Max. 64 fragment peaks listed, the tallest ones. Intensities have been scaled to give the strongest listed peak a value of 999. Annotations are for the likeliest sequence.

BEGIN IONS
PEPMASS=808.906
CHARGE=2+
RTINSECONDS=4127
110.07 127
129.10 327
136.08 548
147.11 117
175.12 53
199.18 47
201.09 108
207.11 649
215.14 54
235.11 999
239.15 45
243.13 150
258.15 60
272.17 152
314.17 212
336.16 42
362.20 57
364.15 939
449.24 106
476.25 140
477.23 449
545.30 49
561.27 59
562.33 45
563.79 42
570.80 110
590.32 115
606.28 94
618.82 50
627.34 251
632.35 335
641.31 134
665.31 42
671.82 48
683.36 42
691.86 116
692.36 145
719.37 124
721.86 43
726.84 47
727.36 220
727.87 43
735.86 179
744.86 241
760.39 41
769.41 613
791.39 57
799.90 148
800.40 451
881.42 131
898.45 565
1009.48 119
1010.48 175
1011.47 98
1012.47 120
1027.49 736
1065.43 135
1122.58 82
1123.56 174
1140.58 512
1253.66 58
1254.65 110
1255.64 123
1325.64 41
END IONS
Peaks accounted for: {"110.07": "immonium H", "129.10": "y(1)-H2O", "136.08": "immonium Y", "147.11": "y(1)", "201.09": "internal AE", "207.11": "a(2)", "215.14": "internal EL-CO", "235.11": "b(2)", "243.13": "internal EL", "258.15": "y(2)-NH3", "314.17": "internal AEL", "336.16": "a(3)", "362.20": "y(3)", "364.15": "b(3)", "449.24": "a(4)", "476.25": "y(4)", "477.23": "b(4)", "562.33": "a(5)", "570.80": "y(9) 2+", "590.32": "b(5)", "618.82": "y(10)-NH3 2+", "627.34": "y(10) 2+", "632.35": "y(5)", "671.82": "b(11) 2+", "691.86": "y(11) 2+", "692.36": "y(11) 2+ 13C", "719.37": "b(6)", "726.84": "b(12)-H2O 2+", "735.86": "b(12) 2+", "769.41": "y(6)", "799.90": "precursor-H2O 2+", "800.40": "precursor-NH3 2+", "881.42": "y(7)-NH3", "898.45": "y(7)", "1009.48": "y(8)-H2O", "1027.49": "y(8)", "1122.58": "y(9)-H2O", "1123.56": "b(9)-H2O", "1140.58": "y(9)", "1253.66": "y(10)"}
ID: YAELLEEHRNSQK (confidence 99%)
Formula: C69H109N21O24 | Protein: Alpha-taxilin (TXLNA, P40222) | Protein positions: 196-208 | Precursor neutral mass: 1615.797 Da | Residues whose order the peaks leave open: Y1-A2

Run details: The origin of the sample is Homo sapiens. The sample: material: cell line; strain: PEO1. The digest was prepared with trypsin. How were the ions fragmented? By HCD.